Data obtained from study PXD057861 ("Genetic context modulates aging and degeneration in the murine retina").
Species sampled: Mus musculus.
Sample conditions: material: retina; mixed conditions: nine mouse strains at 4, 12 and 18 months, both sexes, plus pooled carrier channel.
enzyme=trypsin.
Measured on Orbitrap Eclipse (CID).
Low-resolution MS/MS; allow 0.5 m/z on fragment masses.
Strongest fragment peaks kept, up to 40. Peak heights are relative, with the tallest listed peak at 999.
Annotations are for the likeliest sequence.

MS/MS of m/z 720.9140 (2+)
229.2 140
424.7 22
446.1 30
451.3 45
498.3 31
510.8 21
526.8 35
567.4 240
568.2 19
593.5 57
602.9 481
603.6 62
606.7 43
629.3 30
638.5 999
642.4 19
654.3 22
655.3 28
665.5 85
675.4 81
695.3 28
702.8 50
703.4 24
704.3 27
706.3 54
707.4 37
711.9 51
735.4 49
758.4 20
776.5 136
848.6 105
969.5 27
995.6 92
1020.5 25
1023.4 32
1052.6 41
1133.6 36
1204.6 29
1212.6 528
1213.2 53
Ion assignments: [(665.5, "y6"), (1023.4, "y9"), (675.4, "b3"), (776.5, "b4"), (1020.5, "b6"), (1133.6, "b7"), (1204.6, "b8"), (758.4, "b4-H2O"), (711.9, "precursor-H2O²⁺")]
Possible sequences:
* (tmtpro)-LAWTPFLAAF (90%)
Modifications: a TMTpro tag on the N-terminus
Chemical formula: C67[13C]7H106N12[15N]2O15
Taxon: Mus musculus
Observed mass: 1439.813 Da
Specificity: one end was not made by the enzyme